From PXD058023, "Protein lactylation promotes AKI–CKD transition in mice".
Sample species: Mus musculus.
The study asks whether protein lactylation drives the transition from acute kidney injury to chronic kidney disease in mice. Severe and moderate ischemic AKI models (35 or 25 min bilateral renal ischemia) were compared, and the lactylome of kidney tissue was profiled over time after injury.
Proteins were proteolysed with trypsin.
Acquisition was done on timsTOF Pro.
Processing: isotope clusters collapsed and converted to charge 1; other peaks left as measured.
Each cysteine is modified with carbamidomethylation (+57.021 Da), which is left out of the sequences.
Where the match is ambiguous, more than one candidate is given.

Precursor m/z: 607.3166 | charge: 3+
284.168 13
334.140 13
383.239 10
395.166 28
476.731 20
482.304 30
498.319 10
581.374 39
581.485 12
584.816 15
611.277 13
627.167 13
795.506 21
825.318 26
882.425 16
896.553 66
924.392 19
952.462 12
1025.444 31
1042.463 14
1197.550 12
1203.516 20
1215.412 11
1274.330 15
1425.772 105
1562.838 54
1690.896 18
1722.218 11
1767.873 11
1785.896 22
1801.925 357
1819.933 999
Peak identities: {"p": 1819.933, "y12": 1425.772, "y7": 896.553, "y13": 1562.838, "y5": 581.374, "b9": 1025.444, "y4": 482.304, "b3": 395.166, "b7": 825.318, "y6": 795.506, "b8": 924.392, "y14": 1690.896, "y2": 284.168, "b10-H2O^2": 611.277, "y3": 383.239, "y8^2": 498.319}
Candidate: EQHPDMSVTK(+86.04)VVVHK [0.90]
Modifications: hydroxyisobutyrylation on K10; Molecular formula: C79H130N22O25S; Backbone bonds with an ion: 10 of 14; Protein match: Band 4.1-like protein 3 (Epb41l3, Q9WV92); Location: 904-918; Taxon: Mus musculus